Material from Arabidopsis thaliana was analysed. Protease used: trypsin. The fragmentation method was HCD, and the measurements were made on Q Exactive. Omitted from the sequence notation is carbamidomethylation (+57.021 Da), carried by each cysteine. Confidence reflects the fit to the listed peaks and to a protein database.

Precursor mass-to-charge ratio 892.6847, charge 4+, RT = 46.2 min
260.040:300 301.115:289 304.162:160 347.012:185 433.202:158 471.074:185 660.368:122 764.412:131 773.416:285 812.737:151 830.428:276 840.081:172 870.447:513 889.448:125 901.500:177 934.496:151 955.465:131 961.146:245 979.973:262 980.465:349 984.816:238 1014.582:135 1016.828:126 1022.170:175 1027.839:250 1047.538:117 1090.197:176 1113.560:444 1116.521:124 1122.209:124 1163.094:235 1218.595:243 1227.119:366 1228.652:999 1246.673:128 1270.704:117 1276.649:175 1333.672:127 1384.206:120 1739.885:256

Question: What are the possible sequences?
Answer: SVNGEEANTNVQVDENKPDQEQQLKQLVEER (secure)

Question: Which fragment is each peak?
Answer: 301.115 = int(NGE), 304.162 = y2, 433.202 = y3, 764.412 = y12++, 773.416 = y6, 870.447 = y14++, 889.448 = y22+++, 901.500 = y7, 934.496 = y15++, 961.146 = y24+++, 984.816 = y25+++, 1014.582 = y8, 1027.839 = y26+++, 1047.538 = y17-NH3++, 1113.560 = y18++, 1163.094 = y19++, 1218.595 = y20-NH3++, 1227.119 = y20++, 1270.704 = y10, 1276.649 = y21++, 1333.672 = y22++, 1384.206 = y23++, 1739.885 = y14